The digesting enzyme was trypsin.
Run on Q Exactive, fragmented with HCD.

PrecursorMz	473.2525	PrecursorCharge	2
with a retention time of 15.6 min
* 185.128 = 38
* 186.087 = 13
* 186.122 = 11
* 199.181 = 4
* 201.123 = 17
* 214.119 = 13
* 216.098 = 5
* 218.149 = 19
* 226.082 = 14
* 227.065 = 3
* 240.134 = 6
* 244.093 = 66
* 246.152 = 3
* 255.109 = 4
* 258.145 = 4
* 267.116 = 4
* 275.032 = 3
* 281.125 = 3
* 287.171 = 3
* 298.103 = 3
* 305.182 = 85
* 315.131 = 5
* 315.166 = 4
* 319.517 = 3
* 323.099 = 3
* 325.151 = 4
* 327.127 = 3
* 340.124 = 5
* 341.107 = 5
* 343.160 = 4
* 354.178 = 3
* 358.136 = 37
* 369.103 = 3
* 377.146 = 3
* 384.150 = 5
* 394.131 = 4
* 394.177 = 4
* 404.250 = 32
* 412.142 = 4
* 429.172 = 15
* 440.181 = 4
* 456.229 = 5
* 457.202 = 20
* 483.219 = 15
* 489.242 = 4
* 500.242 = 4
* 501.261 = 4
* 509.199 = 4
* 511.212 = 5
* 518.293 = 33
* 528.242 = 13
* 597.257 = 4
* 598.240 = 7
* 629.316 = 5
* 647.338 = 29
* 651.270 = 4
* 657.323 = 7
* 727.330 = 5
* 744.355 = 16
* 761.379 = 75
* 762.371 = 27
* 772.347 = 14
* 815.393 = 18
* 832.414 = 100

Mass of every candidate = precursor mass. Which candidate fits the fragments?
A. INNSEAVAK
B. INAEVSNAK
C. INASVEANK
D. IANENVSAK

IANENVSAK, option D. Matched b and y ions per candidate: 2 for A, 4 for B, 2 for C and 8 for D.

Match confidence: confident, 99%
Fragment matches: 218.149 [y_2], 305.182 [y_3], 404.250 [y_4], 518.293 [y_5], 647.338 [y_6], 761.379 [y_7], 832.414 [y_8], 185.128 [b_2], 201.123 [y_2-NH3], 287.171 [y_3-H2O], 501.261 [y_5-NH3], 315.166 [y_6-H2O++], 744.355 [y_7-NH3], 815.393 [y_8-NH3], 186.087 [int AN], 186.122 [int NV-CO], 214.119 [int NV], 216.098 [int NE-CO], 226.082 [int NE-H2O], 240.134 [int VSA-H2O], 244.093 [int NE], 258.145 [int VSA], 315.131 [int ANE], 325.151 [int ENV-H2O], 340.124 [int NEN-H2O], 343.160 [int ENV], 358.136 [int NEN], 429.172 [int ANEN], 457.202 [int NENV]